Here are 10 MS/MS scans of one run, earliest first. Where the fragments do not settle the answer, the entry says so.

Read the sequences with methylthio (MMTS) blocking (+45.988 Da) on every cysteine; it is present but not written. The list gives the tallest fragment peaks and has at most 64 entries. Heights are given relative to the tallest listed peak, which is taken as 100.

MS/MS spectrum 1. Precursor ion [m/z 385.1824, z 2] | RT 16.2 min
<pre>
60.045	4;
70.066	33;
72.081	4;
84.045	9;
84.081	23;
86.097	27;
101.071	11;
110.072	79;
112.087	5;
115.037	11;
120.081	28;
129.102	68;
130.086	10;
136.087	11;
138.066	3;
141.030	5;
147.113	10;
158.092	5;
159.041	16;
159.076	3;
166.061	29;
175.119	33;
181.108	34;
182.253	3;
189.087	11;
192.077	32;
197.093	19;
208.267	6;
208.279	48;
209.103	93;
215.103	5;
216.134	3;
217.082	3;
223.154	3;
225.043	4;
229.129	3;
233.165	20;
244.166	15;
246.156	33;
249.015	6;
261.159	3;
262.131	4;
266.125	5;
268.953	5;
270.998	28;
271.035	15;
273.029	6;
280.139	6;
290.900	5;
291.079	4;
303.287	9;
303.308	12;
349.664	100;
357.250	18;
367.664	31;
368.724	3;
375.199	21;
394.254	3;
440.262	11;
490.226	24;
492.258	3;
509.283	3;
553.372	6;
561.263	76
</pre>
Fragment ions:
175.119 → y1
246.156 → y2
375.199 → y3
490.226 → y4
561.263 → y5
349.664 → y6 2+
209.103 → b2
280.139 → b3
158.092 → y1-NH3
229.129 → y2-NH3
262.131 → b3-H2O
181.108 → a2
84.045 → immonium E-H2O
110.072 → immonium H
112.087 → immonium R-NH3
Ranking: {"AHADEAR": 0.99}
Explained intensity: 45%; Specificity: one end was not made by the enzyme

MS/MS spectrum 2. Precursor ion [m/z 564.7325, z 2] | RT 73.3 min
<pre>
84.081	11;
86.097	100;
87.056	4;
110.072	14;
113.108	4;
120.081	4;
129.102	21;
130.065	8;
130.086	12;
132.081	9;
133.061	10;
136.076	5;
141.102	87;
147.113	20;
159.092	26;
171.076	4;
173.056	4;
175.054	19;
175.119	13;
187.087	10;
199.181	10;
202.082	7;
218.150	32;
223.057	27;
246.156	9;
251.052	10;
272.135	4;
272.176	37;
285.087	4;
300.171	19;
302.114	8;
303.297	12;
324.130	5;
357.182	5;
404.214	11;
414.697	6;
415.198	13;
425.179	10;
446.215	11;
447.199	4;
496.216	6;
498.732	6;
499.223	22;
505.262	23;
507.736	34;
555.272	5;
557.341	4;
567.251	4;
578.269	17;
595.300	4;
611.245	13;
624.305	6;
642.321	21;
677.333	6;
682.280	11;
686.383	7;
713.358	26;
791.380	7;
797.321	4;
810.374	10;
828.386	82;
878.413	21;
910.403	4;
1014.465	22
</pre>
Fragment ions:
175.119 → y1
246.156 → y2
578.269 → y4
677.333 → y5
791.380 → y6
878.413 → y7
251.052 → b2
446.215 → y3-H2O
447.199 → y3-NH3
223.057 → a2
87.056 → immonium N
159.092 → immonium W
Ranking: {"TCSNVNW[Dioxidation]AR": 0.40, "anything else": 0.60}

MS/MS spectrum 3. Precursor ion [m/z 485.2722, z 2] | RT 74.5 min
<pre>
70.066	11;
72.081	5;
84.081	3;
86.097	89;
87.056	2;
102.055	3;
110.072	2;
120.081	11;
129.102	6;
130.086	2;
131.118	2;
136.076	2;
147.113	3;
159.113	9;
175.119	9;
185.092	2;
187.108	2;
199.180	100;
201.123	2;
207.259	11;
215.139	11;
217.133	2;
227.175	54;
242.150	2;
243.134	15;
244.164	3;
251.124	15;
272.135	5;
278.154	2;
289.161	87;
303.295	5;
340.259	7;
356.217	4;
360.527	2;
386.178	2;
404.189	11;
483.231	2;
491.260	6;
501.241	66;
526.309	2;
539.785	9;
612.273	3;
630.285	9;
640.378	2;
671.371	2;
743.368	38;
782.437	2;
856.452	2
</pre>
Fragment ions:
175.119 → y1
289.161 → y2
404.189 → y3
501.241 → y4
251.124 → y4 2+
630.285 → y5
743.368 → y6
856.452 → y7
227.175 → b2
340.259 → b3
272.135 → y2-NH3
386.178 → y3-H2O
483.231 → y4-H2O
612.273 → y5-H2O
199.180 → a2
215.139 → internal LE-CO
243.134 → internal LE
356.217 → internal ILE
70.066 → immonium P
86.097 → immonium L/I
87.056 → immonium N
102.055 → immonium E
Ranking: {"LILEPN[Deamidated]NR": 0.99}
Explained intensity: 84%

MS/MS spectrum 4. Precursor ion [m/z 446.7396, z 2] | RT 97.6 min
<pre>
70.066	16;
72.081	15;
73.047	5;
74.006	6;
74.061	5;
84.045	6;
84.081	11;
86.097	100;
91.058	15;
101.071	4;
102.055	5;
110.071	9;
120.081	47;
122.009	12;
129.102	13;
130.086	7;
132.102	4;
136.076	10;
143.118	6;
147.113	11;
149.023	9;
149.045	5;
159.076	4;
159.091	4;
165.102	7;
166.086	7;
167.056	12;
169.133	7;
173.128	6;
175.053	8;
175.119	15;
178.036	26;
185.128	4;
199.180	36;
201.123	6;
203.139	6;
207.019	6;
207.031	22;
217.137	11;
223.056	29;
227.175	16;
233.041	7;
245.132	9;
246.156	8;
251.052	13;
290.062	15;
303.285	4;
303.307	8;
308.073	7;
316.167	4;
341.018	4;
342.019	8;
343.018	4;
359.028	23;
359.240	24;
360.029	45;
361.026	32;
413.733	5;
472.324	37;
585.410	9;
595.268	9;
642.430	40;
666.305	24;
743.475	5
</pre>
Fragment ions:
175.119 → y1
246.156 → y2
359.240 → y3
472.324 → y4
585.410 → y5
642.430 → y6
743.475 → y7
251.052 → b2
308.073 → b3
233.041 → b2-H2O
290.062 → b3-H2O
122.009 → a1
223.056 → a2
74.061 → immonium T
86.097 → immonium L/I
Ranking: {"CTGLLLAR": 0.99}
Explained intensity: 36%; Specificity: one end was not made by the enzyme

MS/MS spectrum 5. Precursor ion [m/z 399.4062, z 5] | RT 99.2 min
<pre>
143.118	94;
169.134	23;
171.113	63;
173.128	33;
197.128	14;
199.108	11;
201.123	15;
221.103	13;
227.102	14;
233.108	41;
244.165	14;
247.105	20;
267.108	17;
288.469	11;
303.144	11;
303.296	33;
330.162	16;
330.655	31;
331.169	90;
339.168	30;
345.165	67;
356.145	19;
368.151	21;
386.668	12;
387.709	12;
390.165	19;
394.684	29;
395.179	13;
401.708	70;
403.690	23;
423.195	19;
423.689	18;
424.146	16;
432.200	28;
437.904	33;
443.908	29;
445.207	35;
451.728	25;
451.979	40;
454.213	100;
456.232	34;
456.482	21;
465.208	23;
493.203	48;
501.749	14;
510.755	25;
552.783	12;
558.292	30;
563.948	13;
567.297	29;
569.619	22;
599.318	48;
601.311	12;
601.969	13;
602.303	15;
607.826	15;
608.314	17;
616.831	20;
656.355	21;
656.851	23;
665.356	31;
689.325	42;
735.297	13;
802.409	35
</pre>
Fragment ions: -
Ranking: unknown

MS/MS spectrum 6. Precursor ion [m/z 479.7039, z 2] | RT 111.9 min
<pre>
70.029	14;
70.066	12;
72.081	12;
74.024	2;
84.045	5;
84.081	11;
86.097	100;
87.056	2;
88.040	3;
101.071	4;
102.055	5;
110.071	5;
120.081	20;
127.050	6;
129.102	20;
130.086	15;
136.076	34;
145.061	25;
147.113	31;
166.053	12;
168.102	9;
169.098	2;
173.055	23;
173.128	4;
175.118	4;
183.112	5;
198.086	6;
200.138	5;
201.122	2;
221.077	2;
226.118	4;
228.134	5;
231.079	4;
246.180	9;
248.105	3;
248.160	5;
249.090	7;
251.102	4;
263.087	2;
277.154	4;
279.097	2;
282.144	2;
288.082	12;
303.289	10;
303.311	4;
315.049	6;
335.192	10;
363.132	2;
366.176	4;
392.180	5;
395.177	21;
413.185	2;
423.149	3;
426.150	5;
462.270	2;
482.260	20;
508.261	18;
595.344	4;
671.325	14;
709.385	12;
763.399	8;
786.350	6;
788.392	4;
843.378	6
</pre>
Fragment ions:
147.113 → y1
246.180 → y2
395.177 → y3
508.261 → y4
671.325 → y5
786.350 → y6
843.378 → y7
173.055 → b2
288.082 → b3
129.102 → y1-H2O
130.086 → y1-NH3
413.185 → y7-H2O 2+
88.040 → a1
145.061 → a2
251.102 → internal DY-CO
263.087 → internal LC
277.154 → internal YL
279.097 → internal DY
392.180 → internal DYL
426.150 → internal YLC
72.081 → immonium V
84.081 → immonium K-NH3
86.097 → immonium L/I
136.076 → immonium Y
Ranking: {"N[Deamidated]GDYLCVK": 0.99}
Explained intensity: 61%

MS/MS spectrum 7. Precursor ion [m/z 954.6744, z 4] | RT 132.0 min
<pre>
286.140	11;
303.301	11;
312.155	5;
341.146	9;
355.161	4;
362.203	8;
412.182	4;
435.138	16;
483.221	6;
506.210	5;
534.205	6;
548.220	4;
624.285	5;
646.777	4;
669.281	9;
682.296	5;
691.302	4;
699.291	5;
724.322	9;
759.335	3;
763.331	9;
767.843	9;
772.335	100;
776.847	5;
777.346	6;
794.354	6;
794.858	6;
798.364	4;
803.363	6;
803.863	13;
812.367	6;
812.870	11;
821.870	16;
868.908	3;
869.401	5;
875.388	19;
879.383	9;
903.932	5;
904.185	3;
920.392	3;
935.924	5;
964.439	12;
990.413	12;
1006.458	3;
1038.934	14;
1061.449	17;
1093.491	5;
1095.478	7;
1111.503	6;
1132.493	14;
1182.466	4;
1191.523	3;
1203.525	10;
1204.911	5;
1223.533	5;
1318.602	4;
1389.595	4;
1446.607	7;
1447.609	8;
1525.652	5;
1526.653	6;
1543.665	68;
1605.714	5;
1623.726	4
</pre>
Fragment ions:
362.203 → y3
624.285 → y5
875.388 → y8
990.413 → y9
1061.449 → y10
1132.493 → y11
1203.525 → y12
1389.595 → y14
1446.607 → y15
1543.665 → y16
772.335 → y16 2+
821.870 → y17 2+
879.383 → y18 2+
935.924 → y19 2+
964.439 → y20 2+
1038.934 → y21 2+
1095.478 → y22 2+
1111.503 → b11
776.847 → b15 2+
1623.726 → b16
812.367 → b16 2+
868.908 → b17 2+
1525.652 → y16-H2O
763.331 → y16-H2O 2+
812.870 → y17-H2O 2+
312.155 → b3-H2O
699.291 → b7-H2O
798.364 → b8-H2O
869.401 → b9-H2O
1006.458 → b10-H2O
1093.491 → b11-H2O
1191.523 → b12-NH3
1318.602 → b13-H2O
724.322 → b14-H2O 2+
767.843 → b15-H2O 2+
1605.714 → b16-H2O
803.363 → b16-H2O 2+
286.140 → internal DVA
341.146 → internal PGGE
355.161 → internal PQE
412.182 → internal PGGEA
435.138 → internal CGLD
483.221 → internal PGGEAA
777.346 → b15 2+ iso1
803.863 → b16-H2O 2+ iso1
1447.609 → y15 iso1
1526.653 → y16-H2O iso1
Ranking: {"ELSSGQDVAHSPQESALCGLDVPGGEAAADGGHCLSQK selected as M+3": 0.99}
Explained intensity: 86%

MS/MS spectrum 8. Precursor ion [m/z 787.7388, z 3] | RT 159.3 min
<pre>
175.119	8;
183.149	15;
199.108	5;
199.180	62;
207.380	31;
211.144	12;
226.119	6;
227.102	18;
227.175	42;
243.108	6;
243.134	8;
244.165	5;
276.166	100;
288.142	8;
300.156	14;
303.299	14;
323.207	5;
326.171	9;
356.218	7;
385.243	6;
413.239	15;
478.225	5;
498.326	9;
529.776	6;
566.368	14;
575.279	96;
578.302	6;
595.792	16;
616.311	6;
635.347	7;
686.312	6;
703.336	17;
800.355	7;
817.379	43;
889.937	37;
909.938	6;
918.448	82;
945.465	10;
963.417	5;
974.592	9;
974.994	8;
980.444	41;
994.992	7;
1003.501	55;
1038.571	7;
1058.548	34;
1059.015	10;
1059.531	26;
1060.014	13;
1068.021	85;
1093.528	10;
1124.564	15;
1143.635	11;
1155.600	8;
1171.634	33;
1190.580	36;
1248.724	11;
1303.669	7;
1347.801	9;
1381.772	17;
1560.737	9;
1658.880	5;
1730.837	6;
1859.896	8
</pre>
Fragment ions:
175.119 → y1
276.166 → y2
478.225 → y4
575.279 → y5
288.142 → y5 2+
703.336 → y6
817.379 → y7
980.444 → y8
1093.528 → y9
1190.580 → y10
595.792 → y10 2+
1303.669 → y11
889.937 → y15 2+
918.448 → y16 2+
974.994 → y17 2+
1003.501 → y18 2+
1068.021 → y19 2+
1124.564 → y20 2+
227.175 → b2
356.218 → b3
413.239 → b4
1058.548 → b10
1171.634 → b11
1381.772 → b13
1658.880 → b15
686.312 → y6-NH3
800.355 → y7-NH3
963.417 → y8-NH3
909.938 → y16-NH3 2+
994.992 → y18-NH3 2+
1059.015 → y19-H2O 2+
199.180 → a2
385.243 → a4
1143.635 → a11
183.149 → internal LP-CO
211.144 → internal LP
226.119 → internal PQ
243.108 → internal NQ
243.134 → internal LE
300.156 → internal LEG
616.311 → internal PLYNQ
Ranking: {"ILEGLGPQVELPLYNQPSDTR plus a sodium ion in place of a proton (+21.982 Da), site not determined": 0.90}

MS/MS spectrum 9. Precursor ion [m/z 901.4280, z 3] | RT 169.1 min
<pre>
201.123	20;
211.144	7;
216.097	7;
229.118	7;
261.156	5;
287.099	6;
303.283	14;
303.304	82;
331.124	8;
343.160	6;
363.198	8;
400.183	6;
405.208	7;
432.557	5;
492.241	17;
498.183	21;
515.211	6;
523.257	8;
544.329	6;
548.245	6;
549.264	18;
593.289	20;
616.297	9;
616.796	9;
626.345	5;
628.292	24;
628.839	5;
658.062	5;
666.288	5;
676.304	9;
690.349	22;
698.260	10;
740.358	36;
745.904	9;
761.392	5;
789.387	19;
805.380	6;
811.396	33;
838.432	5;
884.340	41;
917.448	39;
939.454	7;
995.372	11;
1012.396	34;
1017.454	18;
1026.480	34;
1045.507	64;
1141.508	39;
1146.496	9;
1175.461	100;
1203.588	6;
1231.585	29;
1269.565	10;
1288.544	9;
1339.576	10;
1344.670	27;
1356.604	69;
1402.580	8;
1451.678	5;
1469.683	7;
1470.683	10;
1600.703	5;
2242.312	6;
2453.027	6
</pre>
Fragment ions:
363.198 → y3
492.241 → y4
593.289 → y5
740.358 → y6
811.396 → y7
939.454 → y8
1026.480 → y9
1141.508 → y10
1269.565 → y11
1356.604 → y12
1469.683 → y13
548.245 → b4
676.304 → b5
789.387 → b6
917.448 → b7
1045.507 → b8
523.257 → b8 2+
1231.585 → b9
616.297 → b9 2+
1344.670 → b10
1339.576 → y12-NH3
1451.678 → y13-H2O
761.392 → a6
1203.588 → a9
201.123 → internal LS
216.097 → internal SQ
331.124 → internal SQD
616.796 → b9 2+ iso1
1470.683 → y13 iso1
Ranking: {"RFEDQLQQWLSQDSQAFTESTR selected as M+2": 0.99}
Explained intensity: 51%

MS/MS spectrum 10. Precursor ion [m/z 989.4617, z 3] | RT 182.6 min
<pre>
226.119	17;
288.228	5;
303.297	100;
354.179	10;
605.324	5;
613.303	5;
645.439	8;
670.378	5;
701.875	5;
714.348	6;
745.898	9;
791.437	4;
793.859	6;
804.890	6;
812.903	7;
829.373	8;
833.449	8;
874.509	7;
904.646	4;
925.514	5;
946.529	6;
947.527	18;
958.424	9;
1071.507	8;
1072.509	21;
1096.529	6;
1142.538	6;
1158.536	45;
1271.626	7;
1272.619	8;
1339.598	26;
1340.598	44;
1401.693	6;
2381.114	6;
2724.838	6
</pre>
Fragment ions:
613.303 → y5
714.348 → y6
829.373 → y7
958.424 → y8
1071.507 → y9
1158.536 → y10
1271.626 → y11
812.903 → y14 2+
670.378 → b6
833.449 → b7
946.529 → b8
1339.598 → b11
354.179 → internal PQQ
947.527 → b8 iso1
1072.509 → y9 iso1
1340.598 → b11 iso1
Ranking: {"KLELADYLCEDPQQLSLEDTFSTMK selected as M+3": 0.85, "anything else": 0.15}
Explained intensity: 52%

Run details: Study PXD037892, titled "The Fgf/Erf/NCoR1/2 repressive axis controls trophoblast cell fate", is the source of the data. Sample origin: Mus musculus. Experimental condition: strain: TSGFP trophoblast stem cell line; material: trophoblast stem cells; genotype: Tbl1x-3xFlag overexpression; treatment: PD0325901; dose: 3 µM; extract: anti-FLAG co-immunoprecipitation of nuclear extract, on-bead digest; method: Q Exactive HF. Digestion: trypsin. Fragmentation mode: HCD.